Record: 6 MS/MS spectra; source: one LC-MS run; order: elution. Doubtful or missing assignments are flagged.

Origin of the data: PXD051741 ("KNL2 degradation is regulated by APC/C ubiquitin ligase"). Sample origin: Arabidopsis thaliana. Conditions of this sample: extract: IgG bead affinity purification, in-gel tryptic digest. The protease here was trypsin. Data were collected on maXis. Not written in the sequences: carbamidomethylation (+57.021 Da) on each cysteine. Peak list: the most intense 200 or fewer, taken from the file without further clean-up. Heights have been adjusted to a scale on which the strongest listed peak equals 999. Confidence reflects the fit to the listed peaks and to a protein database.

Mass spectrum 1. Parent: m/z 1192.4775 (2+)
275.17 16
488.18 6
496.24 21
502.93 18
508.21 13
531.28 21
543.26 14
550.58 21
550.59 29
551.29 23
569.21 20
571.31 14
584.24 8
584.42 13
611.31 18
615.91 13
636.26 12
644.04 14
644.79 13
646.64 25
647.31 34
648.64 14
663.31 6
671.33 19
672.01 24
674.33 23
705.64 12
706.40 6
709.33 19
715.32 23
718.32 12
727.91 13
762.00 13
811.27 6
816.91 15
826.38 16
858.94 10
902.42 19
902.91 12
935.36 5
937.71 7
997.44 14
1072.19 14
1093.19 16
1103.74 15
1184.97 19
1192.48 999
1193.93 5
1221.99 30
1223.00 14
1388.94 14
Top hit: unassigned

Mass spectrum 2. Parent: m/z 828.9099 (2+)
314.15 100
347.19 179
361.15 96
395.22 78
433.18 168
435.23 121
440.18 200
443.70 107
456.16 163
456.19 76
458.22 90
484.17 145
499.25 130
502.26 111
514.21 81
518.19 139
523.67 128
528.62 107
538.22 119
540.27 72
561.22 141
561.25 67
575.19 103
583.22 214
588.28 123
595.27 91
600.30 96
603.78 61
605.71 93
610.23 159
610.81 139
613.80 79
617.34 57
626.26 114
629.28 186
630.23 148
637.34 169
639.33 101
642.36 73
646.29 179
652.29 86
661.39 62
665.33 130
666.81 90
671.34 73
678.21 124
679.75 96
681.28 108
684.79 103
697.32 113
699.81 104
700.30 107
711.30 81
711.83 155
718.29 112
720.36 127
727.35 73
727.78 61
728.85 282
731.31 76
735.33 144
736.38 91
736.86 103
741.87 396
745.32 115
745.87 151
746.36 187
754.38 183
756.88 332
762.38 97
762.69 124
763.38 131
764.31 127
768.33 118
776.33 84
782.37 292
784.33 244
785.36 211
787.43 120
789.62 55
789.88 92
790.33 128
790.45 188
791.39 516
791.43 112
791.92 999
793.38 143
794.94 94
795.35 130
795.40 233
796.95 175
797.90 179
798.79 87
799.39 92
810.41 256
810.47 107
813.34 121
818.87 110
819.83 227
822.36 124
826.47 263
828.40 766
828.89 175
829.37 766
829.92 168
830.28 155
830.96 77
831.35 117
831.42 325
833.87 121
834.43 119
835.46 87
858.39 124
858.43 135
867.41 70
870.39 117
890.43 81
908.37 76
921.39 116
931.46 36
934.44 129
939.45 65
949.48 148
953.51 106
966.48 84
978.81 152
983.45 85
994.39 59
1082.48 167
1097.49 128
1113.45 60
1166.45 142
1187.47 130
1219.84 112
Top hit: none found

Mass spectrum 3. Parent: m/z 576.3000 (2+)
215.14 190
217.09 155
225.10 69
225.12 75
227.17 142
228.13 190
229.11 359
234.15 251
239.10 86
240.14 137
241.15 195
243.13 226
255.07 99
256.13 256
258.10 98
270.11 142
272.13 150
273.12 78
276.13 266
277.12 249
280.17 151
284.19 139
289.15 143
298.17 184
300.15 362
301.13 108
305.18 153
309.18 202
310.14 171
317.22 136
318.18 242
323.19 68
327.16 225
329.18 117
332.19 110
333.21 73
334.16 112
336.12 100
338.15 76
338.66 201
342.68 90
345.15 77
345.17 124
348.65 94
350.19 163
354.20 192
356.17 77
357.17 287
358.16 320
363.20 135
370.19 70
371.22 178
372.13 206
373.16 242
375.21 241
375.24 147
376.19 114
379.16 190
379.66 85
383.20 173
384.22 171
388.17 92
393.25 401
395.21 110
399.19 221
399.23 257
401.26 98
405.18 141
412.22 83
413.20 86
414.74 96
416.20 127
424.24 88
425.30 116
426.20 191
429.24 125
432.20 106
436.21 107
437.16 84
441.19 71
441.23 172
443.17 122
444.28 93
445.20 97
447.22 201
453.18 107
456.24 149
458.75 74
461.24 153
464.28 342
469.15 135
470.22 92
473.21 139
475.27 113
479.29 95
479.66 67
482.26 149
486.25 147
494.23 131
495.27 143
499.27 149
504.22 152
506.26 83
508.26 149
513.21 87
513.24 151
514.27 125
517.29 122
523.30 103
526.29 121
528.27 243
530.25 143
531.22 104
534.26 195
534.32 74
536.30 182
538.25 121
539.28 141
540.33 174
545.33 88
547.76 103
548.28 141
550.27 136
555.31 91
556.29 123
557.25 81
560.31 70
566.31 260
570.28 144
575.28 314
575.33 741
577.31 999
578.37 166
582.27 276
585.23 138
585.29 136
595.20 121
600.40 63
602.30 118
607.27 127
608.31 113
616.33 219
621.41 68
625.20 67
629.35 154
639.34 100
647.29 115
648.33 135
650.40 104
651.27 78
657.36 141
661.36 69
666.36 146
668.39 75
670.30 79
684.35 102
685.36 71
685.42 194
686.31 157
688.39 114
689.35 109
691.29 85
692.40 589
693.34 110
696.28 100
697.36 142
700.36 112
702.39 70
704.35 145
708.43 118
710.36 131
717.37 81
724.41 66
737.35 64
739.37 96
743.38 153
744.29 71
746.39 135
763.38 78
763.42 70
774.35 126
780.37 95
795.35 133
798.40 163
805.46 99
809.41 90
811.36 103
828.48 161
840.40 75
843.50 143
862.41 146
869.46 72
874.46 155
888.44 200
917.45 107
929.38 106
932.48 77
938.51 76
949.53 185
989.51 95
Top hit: no confident match

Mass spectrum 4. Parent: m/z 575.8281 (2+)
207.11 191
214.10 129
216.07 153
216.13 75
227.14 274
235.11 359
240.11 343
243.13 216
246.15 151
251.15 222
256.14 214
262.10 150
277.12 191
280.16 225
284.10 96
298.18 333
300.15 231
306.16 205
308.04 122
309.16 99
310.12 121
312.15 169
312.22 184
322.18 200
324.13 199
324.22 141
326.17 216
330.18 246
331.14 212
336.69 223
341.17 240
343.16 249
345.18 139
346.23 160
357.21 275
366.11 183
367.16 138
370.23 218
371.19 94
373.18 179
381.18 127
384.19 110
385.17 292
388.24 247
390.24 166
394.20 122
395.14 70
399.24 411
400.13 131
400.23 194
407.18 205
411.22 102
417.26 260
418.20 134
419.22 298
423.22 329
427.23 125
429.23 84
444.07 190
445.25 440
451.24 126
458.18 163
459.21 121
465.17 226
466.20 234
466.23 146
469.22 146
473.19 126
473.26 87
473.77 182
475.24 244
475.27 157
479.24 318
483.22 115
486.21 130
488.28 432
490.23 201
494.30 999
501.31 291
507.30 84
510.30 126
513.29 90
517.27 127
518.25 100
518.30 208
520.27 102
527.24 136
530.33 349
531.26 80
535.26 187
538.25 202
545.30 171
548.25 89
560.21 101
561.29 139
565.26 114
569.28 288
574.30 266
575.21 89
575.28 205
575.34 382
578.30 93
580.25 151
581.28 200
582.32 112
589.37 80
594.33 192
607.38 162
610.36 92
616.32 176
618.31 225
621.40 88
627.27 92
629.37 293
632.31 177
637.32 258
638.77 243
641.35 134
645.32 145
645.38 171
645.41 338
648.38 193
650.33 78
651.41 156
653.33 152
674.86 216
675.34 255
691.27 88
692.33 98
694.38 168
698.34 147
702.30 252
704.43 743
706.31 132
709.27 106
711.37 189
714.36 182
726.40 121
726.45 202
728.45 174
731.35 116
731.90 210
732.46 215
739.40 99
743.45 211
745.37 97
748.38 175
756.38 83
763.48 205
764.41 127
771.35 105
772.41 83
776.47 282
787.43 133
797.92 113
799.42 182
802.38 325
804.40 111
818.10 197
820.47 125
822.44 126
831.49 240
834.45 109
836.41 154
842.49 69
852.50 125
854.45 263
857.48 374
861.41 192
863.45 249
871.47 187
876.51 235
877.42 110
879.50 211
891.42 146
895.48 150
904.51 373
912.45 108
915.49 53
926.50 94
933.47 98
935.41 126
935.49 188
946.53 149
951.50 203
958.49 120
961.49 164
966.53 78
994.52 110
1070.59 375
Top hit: unknown

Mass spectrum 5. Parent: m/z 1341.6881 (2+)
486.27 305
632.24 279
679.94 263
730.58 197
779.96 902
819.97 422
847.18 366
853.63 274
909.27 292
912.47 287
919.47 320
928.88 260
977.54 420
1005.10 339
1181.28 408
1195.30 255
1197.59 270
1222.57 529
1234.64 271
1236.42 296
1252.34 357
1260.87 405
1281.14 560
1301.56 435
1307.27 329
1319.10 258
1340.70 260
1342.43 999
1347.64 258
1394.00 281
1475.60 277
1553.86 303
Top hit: no confident match

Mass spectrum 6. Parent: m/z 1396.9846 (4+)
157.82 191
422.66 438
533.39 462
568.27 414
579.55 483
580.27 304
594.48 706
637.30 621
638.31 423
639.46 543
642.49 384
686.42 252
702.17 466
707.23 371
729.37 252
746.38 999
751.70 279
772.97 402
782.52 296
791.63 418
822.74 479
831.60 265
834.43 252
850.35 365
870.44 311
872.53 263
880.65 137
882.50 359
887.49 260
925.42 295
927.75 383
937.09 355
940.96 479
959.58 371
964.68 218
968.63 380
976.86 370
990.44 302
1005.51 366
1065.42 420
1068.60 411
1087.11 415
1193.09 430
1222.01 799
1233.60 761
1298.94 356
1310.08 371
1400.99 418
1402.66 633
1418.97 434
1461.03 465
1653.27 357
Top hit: no confident match